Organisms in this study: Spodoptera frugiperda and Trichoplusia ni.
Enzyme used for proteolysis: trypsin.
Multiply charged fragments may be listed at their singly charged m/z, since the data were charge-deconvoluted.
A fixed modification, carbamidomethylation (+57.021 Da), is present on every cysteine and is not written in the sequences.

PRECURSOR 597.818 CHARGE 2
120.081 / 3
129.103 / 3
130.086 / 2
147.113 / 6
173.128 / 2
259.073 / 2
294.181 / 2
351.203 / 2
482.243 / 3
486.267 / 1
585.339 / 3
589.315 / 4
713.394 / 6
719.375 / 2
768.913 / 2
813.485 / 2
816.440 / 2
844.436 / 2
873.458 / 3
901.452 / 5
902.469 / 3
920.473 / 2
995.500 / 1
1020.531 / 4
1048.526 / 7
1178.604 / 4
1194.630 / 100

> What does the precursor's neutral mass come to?
Subtract 1.00728 from the m/z and multiply the result by 2: 1193.621 Da.

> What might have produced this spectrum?
RSELVQMGFK
Confidence in the match: high

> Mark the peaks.
120.081 Imm-F
129.103 y1-H2O
130.086 y1-NH3
147.113 y1
294.181 y2
351.203 y3
482.243 y4
486.267 b4
585.339 b5
713.394 b6
816.440 a7
844.436 b7
873.458 a8
901.452 b8
1020.531 a9
1048.526 b9
1194.630 prec

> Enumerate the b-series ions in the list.
b4, b5, b6, b7, b8 and b9.

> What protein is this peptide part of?
RNA helicase aquarius (LOC118275815, A0A9R0EUE9, Spodoptera frugiperda), residues 1041 to 1050; it is shared, with other genes numbering 2.

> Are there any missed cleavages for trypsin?
1, after R1.

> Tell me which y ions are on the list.
y1, y2, y3 and y4.